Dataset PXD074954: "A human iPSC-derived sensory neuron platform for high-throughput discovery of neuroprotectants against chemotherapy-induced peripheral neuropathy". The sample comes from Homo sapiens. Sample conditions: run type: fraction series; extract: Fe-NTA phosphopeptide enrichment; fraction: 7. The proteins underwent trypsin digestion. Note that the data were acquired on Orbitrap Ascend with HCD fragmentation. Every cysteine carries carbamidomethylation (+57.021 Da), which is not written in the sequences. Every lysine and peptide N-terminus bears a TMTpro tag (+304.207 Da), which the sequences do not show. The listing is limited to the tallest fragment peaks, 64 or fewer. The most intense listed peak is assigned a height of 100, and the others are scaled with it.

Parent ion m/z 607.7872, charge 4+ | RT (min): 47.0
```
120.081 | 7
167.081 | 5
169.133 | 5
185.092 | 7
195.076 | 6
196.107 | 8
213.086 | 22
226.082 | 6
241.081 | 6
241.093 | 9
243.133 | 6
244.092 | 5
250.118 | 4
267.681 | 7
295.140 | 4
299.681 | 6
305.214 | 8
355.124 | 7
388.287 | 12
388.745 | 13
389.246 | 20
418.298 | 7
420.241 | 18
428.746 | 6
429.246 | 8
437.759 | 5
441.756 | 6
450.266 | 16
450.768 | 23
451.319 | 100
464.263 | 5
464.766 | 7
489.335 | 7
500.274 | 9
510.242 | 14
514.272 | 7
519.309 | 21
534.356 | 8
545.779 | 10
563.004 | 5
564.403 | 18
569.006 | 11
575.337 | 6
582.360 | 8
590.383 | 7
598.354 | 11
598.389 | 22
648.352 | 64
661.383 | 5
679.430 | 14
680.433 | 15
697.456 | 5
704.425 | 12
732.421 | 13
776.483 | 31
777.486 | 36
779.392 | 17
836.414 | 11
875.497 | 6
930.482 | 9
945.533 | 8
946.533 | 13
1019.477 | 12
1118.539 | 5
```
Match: DVEMGNS[+79.9663]VIEENEM[+15.9949]K, 0.99
Chemical formula: C85[13C]14H165N20[15N]4O39PS2
Theoretical neutral mass: 2427.1196 Da
Precursor error: +0.0 ppm
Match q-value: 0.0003
Source protein: Excitatory amino acid transporter 1 (SLC1A3, P43003)
Stretches of unproven order: N6-E13
Assignments:
451.319  y1
598.354  y2
299.681  y2(2+)
420.241  b1
519.309  b2
648.352  b3
779.392  b4
836.414  b5
534.356  y2-CH4SO
267.681  y2-CH4SO(2+)
1019.477  b7-H3PO4
1118.539  b8-H3PO4
305.214  tag ion